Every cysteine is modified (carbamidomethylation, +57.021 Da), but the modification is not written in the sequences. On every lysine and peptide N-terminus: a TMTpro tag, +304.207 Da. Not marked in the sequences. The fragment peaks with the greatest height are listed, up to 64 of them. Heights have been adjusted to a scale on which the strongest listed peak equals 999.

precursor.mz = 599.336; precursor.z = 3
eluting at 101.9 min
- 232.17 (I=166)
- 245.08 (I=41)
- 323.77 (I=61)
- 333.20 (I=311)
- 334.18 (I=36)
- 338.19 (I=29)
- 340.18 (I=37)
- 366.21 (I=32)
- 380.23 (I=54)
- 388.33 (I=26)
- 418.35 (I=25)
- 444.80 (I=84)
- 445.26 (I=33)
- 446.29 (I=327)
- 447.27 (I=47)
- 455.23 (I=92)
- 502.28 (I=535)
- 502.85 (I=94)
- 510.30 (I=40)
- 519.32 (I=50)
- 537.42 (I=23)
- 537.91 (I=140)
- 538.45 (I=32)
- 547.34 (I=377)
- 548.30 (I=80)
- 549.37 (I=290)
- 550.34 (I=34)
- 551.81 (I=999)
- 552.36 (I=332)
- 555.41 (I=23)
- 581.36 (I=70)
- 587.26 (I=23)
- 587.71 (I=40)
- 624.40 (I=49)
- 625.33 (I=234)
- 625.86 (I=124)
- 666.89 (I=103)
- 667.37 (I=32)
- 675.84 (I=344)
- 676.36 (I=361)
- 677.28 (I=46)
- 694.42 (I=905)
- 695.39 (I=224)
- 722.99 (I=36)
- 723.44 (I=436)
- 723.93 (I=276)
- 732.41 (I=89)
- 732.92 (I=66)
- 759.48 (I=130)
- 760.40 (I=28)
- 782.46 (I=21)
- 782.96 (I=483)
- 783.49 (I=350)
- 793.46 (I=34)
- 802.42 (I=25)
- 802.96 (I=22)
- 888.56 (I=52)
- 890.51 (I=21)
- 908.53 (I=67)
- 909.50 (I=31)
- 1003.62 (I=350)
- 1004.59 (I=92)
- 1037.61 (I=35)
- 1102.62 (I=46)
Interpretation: LMPIEDVFTITGR
Confidence: 99%
Molecular formula: C75[13C]7H135N17[15N]2O23S
Calculated monoisotopic mass: 1794.9874 Da
Explained intensity: 74%
Backbone bonds with an ion: 10 of 12
Protein match: Elongation factor Tu (tuf, A0A291QDM5)
Position in protein: 214-226
Organism: Streptomyces formicae
Peptide ends: one end was not made by the enzyme
Residues whose order the peaks leave open: P3-I4, G12-R13
Fragment annotation: 551.81 [b7(2+)], 694.42 [y6], 502.28 [b6(2+)], 782.96 [b11(2+)], 723.44 [b10-H2O(2+)], 547.34 [y5], 676.36 [b9(2+)], 1003.62 [b6], 446.29 [y4], 333.20 [y3], 549.37 [b2], 625.33 [b8(2+)], 695.39 [y6 iso1], 232.17 [y2], 759.48 [b4], 666.89 [b9-H2O(2+)], 455.23 [y8(2+)], 1004.59 [b6 iso1], 732.41 [b10(2+)], 444.80 [b5(2+)], 548.30 [y5 iso1], 908.53 [y8], 888.56 [b5], 519.32 [y9(2+)], 624.40 [y11(2+)], 447.27 [y4 iso1], 1102.62 [b7], 1037.61 [y9], 793.46 [y7], 550.34 [b2 iso1], 909.50 [y8 iso1], 760.40 [b4 iso1], 418.35 [b1], 802.42 [b12-H2O(2+)], 890.51 [y8-H2O]

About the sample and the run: Sampled organism(s): Streptomyces formicae. Sample conditions: material: whole-cell biomass; medium: SFM agar; time: 5 days growth. Digestion of the proteins employed trypsin. Measured on Orbitrap Eclipse (CID). The fragment scans are low resolution (about ±0.5 m/z).